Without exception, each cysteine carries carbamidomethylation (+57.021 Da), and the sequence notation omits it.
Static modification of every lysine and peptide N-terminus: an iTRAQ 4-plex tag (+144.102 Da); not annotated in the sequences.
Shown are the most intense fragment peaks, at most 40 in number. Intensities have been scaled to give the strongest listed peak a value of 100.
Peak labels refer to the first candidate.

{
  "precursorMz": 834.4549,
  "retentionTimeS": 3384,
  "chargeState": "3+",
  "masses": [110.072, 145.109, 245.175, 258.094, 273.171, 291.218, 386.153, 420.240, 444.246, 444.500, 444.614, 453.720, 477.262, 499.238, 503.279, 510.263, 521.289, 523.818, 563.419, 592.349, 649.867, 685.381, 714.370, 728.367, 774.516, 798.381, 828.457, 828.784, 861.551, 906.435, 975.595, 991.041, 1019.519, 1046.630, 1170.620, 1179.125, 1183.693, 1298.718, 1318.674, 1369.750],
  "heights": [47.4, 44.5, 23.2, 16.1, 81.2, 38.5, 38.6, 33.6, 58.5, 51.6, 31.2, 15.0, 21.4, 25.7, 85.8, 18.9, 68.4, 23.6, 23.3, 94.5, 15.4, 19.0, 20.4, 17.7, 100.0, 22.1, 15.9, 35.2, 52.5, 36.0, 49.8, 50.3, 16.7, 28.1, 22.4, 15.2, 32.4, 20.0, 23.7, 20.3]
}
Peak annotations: [(110.072, "H immonium"), (145.109, "intact tag"), (245.175, "a1+"), (258.094, "int. PC"), (273.171, "b1+"), (291.218, "y1+"), (386.153, "int. PCQ"), (420.240, "b2+"), (499.238, "int. PCQL"), (503.279, "b3-H2O+"), (521.289, "b3+"), (523.818, "y7++"), (563.419, "y2+"), (592.349, "y8++"), (649.867, "y9++"), (685.381, "y10++"), (728.367, "b11++"), (774.516, "y4+"), (828.457, "parent-H2O+++"), (828.784, "parent-NH3+++"), (861.551, "y5+"), (906.435, "b6+"), (975.595, "y6+"), (991.041, "y15++"), (1019.519, "b7+"), (1046.630, "y7+"), (1183.693, "y8+"), (1298.718, "y9+"), (1318.674, "b10+"), (1369.750, "y10+")]
Putative IDs: {"QFTPCQLLADHANSPNKK": "very strong"}
Modifications: only the fixed ones | Elemental formula: C101[13C]9H177N30[15N]3O31S | Protein: Trifunctional enzyme subunit alpha, mitochondrial (HADHA, P40939) | Position in protein: 743-760

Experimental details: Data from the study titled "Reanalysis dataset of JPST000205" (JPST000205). Biological source: Homo sapiens. Quantitative proteomics comparing a metastatic clone of the colorectal cancer cell line HCT116 with its non-metastatic parent clone. Samples were iTRAQ 4-plex labelled (metastatic: 116/117. Conditions of this sample: strain: HCT116; material: cells; health: colorectal cancer; itraq mix: metastatic clone (116, 117) vs non-metastatic parent clone (114, 115). Proteins were subjected to digestion with trypsin. Spectrometer: LTQ Orbitrap Velos.